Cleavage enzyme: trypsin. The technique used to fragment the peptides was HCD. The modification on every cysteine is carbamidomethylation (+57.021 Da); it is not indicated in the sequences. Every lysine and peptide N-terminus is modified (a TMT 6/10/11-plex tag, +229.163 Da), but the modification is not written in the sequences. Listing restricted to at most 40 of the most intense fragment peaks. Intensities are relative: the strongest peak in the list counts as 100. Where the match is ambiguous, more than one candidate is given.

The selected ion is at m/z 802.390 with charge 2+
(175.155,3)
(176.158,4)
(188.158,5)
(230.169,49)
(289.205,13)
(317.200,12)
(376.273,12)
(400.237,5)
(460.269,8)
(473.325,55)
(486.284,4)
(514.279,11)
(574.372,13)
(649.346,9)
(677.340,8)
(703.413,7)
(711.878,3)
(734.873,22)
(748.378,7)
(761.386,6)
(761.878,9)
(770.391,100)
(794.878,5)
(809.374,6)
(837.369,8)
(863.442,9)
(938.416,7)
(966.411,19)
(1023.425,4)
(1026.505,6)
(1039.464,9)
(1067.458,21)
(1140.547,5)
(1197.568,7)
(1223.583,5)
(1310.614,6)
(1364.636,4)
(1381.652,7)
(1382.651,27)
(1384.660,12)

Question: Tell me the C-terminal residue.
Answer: K, that is, lysine.

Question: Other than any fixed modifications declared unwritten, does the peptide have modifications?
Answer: Yes. Modification list: oxidation on M2.

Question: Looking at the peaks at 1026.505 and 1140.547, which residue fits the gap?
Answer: Gap of 114.042 observed, consistent with residue mass 114.043 for asparagine (N).

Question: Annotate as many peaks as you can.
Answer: {"376.273": "y1+", "473.325": "y2+", "574.372": "y3+", "703.413": "y4+", "863.442": "y5+", "1026.505": "y6+", "1140.547": "y7+", "317.200": "b1+", "1223.583": "y8-CH4SO+", "400.237": "b2-CH4SO+", "514.279": "b3-CH4SO+", "677.340": "b4-CH4SO+", "837.369": "b5-CH4SO+", "966.411": "b6-CH4SO+", "1067.458": "b7-CH4SO+", "289.205": "a1+", "770.391": "parent-CH4SO++", "230.169": "tag ion"}

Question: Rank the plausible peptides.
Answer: SM(ox)NYCETPK
Chance of being right: 99%
Other candidates: none found